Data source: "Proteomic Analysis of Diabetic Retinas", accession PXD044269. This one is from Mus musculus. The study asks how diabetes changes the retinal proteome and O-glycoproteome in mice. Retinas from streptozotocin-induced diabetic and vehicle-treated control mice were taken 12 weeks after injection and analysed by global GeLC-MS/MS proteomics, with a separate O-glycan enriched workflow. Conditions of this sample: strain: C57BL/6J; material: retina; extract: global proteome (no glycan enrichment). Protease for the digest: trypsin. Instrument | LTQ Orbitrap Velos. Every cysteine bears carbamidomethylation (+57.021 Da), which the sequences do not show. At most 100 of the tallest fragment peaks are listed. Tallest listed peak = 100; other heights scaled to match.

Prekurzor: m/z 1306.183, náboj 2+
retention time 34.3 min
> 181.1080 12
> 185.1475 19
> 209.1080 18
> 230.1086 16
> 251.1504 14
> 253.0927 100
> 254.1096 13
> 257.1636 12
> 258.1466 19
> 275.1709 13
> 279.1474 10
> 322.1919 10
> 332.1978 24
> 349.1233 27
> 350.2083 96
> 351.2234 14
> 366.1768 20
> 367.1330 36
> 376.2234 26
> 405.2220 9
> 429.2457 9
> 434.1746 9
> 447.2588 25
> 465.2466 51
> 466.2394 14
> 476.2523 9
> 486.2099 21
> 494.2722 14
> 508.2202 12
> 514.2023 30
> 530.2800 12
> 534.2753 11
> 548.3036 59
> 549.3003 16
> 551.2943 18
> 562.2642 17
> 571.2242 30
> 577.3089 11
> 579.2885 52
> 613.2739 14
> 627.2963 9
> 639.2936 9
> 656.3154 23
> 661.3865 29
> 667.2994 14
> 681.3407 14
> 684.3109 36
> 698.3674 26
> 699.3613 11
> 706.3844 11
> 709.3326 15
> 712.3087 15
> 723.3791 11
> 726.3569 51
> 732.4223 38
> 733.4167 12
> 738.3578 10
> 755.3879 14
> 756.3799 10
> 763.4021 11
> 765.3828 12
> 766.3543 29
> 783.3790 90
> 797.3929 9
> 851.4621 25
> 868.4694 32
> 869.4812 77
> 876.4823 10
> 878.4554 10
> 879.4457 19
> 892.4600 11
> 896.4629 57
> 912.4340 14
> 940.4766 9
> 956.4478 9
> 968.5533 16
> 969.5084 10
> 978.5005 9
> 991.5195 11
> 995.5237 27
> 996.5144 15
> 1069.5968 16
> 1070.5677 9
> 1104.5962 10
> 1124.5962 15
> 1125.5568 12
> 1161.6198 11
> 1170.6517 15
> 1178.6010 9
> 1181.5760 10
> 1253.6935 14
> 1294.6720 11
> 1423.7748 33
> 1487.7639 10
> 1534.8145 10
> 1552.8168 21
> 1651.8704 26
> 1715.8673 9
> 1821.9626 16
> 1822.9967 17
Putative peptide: VIHDNFGIVEGLM(ox)TTVHAITATQK, 99%
Modified residues: oxidation on M13
Calculated mass: 2610.3476 Da
Bonds covered: 19 of 23
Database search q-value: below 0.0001
Measured neutral mass: 2610.351 Da
Stretches of unproven order: V1-D4, Q23-K24
Labelled peaks:
- 251.1504: internal-IH
- 253.0927: internal-HD
- 258.1466: y(2)-NH3
- 275.1709: y(2)
- 366.1768: internal-IHD
- 367.1330: internal-HDN
- 376.2234: y(3)
- 429.2457: y(4)-H2O
- 447.2588: y(4)
- 465.2466: b(4)
- 514.2023: internal-HDNF
- 548.3036: y(5)
- 551.2943: a(5)
- 562.2642: b(5)-NH3
- 579.2885: b(5)
- 661.3865: y(6)
- 709.3326: b(6)-NH3
- 726.3569: b(6)
- 732.4223: y(7)
- 755.3879: a(7)
- 766.3543: b(7)-NH3
- 783.3790: b(7)
- 851.4621: y(8)-H2O
- 868.4694: a(8)
- 869.4812: y(8)
- 878.4554: b(8)-H2O
- 879.4457: b(8)-NH3
- 896.4629: b(8)
- 940.4766: b(17) 2+
- 968.5533: y(9)
- 978.5005: b(9)-NH3
- 995.5237: b(9)
- 1069.5968: y(10)
- 1170.6517: y(11)
- 1181.5760: b(11)
- 1294.6720: b(12)
- 1487.7639: y(14)